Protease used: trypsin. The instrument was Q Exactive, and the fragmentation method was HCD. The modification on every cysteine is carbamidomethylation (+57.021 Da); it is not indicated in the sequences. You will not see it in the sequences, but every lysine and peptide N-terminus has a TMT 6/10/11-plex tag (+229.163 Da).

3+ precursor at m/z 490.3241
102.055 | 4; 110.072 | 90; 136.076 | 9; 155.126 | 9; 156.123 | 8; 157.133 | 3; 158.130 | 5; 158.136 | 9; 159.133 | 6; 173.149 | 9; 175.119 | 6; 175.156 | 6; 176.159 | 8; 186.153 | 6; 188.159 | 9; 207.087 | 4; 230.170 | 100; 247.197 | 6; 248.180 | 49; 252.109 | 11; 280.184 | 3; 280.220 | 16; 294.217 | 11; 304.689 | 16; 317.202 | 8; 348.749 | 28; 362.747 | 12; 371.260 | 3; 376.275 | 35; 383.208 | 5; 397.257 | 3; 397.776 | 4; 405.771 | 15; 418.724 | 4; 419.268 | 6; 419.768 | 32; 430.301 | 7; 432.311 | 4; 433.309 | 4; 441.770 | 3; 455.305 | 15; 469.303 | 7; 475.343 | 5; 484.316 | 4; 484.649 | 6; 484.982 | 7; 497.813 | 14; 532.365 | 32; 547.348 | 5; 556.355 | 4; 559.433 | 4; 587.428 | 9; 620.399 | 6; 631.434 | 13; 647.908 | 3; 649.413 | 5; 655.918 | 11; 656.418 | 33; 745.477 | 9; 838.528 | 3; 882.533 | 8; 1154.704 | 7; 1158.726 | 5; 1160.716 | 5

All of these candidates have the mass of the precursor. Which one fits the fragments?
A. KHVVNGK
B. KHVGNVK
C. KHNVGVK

C = KHNVGVK. Matched ions (b and y): 8 for A, 10 for B and 15 for C.

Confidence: very high, 99%
Fragment annotation: imm. H 110.072 | tag ion 230.170 | b1 2+ 294.217 | b2 2+ 362.747 | y1 376.275 | b3 2+ 419.768 | y6 2+ 441.770 | b4 2+ 469.303 | y2 475.343 | p-H2O 3+ 484.316 | p-NH3 3+ 484.649 | p-NH3 3+ isotope 484.982 | b5 2+ 497.813 | y3 532.365 | b6 2+ 547.348 | a1 559.433 | b1 587.428 | y4 631.434 | y5 745.477 | b3 838.528 | y6 882.533